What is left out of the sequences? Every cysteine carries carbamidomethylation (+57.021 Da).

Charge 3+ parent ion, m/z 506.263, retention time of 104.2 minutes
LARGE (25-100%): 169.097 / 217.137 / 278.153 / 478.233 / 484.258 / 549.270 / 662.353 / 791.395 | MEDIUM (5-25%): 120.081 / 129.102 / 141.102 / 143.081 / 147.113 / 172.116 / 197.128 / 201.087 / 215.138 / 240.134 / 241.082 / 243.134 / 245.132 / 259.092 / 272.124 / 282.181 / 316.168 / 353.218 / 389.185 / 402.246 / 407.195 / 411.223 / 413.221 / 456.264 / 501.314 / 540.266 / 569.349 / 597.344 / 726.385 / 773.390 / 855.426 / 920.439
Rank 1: MIAPALEEIAAEMK (99%)
Modifications: none | Chemical formula: C66H113N15O21S2 | Calculated mass: 1515.7677 Da | Bonds covered: 12 of 13 | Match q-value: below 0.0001 | Precursor neutral mass: 1515.767 Da | Stretches of unproven order: M1-I2
Ions assigned:
* 129.102 = y1-H2O
* 141.102 = int. AP-CO
* 143.081 = int. AA
* 147.113 = y1
* 169.097 = int. AP
* 201.087 = int. AE
* 215.138 = int. LE-CO
* 217.137 = a2
* 240.134 = int. APA
* 241.082 = int. EE-H2O
* 243.134 = int. LE
* 245.132 = b2
* 259.092 = int. EE
* 272.124 = int. AAE
* 278.153 = y2
* 282.181 = int. IAP
* 316.168 = b3
* 353.218 = int. IAPA
* 389.185 = y3-H2O
* 407.195 = y3
* 411.223 = int. PALE
* 413.221 = b4
* 456.264 = a5
* 478.233 = y4
* 484.258 = b5
* 540.266 = int. PALEE
* 549.270 = y5
* 569.349 = a6
* 597.344 = b6
* 662.353 = y6
* 726.385 = b7
* 773.390 = y7-H2O
* 791.395 = y7
* 855.426 = b8
* 920.439 = y8

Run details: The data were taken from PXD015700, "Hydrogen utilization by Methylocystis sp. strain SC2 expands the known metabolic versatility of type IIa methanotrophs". The sample derives from Methylocystis hydrogenophila. Conditions of this sample: strain: SC2; material: cells. The digest was prepared with trypsin. Recorded on Q Exactive.